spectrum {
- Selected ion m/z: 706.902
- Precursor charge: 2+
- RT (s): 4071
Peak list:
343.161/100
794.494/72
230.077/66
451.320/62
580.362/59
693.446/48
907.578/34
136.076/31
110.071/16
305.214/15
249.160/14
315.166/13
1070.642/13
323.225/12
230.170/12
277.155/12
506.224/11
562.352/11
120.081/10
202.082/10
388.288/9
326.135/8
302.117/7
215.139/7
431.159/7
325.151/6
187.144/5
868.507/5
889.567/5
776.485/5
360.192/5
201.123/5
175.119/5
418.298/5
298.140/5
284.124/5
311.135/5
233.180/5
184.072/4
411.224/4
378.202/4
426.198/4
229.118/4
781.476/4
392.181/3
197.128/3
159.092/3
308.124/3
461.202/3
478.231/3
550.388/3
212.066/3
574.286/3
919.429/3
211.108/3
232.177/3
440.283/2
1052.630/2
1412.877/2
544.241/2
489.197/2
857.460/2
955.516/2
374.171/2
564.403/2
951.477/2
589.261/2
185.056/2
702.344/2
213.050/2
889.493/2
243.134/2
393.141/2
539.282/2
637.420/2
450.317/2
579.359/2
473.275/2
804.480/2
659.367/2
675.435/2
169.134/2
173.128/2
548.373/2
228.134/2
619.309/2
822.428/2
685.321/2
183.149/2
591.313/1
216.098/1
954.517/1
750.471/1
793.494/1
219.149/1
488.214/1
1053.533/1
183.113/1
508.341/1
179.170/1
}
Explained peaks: y1+ +K(+304.21) (451.320); y2+ +E (580.362); y3+ +L (693.446); y4+ +T (794.494); y5+ +L (907.578); y6+ +Y (1070.642); b2+ +ND (230.077); b3+ +L (343.161); b4+ +Y (506.224); b5+ +L (619.309); y2-H2O+ (562.352); y3-H2O+ (675.435); y4-H2O+ (776.485); y5-H2O+ (889.567); y6-H2O+ (1052.630); b2-H2O+ (212.066); b2-NH3+ (213.050); b3-H2O+ (325.151); b3-NH3+ (326.135); b4-H2O+ (488.214); b4-NH3+ (489.197); b6-H2O+ (702.344); a2+ (202.082); a3+ (315.166); a4+ (478.231); a5+ (591.313); internal-LT-CO (187.144); internal-LT-H2O (197.128); internal-DL-CO (201.123); internal-LT (215.139); internal-DL (229.118); internal-LE (243.134); internal-LY-CO (249.160); internal-LY (277.155); internal-YLT-H2O (360.192); internal-YLT (378.202); internal-DLY (392.181); immonium Y (136.076); intact tag (305.214)
Putative peptide: NDLYLTLEK(+304.21) (99%)
Calculated mass: 1411.7883 Da
Intensity explained: 76%
Measured neutral mass: 1411.789 Da
Residues whose order the peaks leave open: N1-D2

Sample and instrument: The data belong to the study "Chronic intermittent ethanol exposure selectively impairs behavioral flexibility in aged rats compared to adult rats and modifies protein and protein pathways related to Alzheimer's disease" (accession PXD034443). The sample material stems from Rattus norvegicus. The peptides result from digestion with trypsin. Source instrument: Q Exactive HF.